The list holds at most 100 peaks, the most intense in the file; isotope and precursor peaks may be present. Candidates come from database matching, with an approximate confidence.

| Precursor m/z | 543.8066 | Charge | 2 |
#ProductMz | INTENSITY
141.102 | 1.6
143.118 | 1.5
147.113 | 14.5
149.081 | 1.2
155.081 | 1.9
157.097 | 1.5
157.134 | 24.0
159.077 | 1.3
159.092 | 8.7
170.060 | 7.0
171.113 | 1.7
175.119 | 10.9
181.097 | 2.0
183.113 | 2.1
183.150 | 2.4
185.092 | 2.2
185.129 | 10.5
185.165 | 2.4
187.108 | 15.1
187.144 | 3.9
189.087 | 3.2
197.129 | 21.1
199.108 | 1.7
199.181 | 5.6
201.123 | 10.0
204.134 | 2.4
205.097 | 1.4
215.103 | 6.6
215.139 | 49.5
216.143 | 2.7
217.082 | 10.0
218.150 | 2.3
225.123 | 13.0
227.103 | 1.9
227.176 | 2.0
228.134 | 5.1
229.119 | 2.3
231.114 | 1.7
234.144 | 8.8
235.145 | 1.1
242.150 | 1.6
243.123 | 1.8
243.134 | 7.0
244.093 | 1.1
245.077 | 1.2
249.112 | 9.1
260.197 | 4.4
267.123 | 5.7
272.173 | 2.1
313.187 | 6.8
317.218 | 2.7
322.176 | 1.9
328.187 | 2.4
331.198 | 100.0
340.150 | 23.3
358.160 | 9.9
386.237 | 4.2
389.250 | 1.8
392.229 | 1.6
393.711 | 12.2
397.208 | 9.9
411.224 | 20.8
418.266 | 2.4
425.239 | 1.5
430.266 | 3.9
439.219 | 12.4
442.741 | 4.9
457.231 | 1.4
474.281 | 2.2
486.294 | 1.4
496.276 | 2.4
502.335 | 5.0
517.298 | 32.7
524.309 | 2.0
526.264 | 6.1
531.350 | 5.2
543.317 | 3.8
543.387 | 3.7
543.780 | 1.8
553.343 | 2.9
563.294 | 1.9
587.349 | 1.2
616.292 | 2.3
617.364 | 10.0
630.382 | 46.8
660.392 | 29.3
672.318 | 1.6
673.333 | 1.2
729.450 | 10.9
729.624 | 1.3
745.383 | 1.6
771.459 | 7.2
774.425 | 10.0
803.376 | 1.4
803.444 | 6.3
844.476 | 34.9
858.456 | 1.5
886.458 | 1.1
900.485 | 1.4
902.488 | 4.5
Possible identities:
1) EIDVISVPSK: confident
Formula: C48H83N11O17
Explained intensity: 57%
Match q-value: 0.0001
Protein match: Kinesin-like protein KIF2C (Kif2c, Q922S8)
Location: 273-282
Protein's organism: Mus musculus
Precursor neutral mass: 1085.599 Da
Order not fixed by the main ion series: E1-I2
Marked peaks: {"147.11": "y1", "157.10": "int(PS-CO)", "183.11": "int(IS-H2O)", "185.09": "int(PS)", "187.11": "int(SV)", "197.13": "int(VP)", "201.12": "int(IS)", "215.10": "int(DV)", "215.14": "a2", "216.14": "a2 M+1", "225.12": "b2-H2O", "229.12": "int(ID)", "234.14": "y2", "235.15": "y2 M+1", "243.13": "b2", "313.19": "y3-H2O", "328.19": "int(IDV)", "331.20": "y3", "340.15": "b3-H2O", "358.16": "b3", "430.27": "y4", "439.22": "b4-H2O", "457.23": "b4", "517.30": "y5", "630.38": "y6", "729.45": "y7", "844.48": "y8"}

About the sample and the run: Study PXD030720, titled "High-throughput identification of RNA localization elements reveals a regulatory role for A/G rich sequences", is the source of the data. The biological source of the sample is Mus musculus. Conditions of this sample: material: RNA pull-down eluate from differentiated neuronal cell lysate; extract: desthiobiotinylated RNA affinity purification. Digestion enzyme: trypsin. Instrument of acquisition: Q Exactive HF. Charge deconvolution was applied to those fragments whose charge was readable.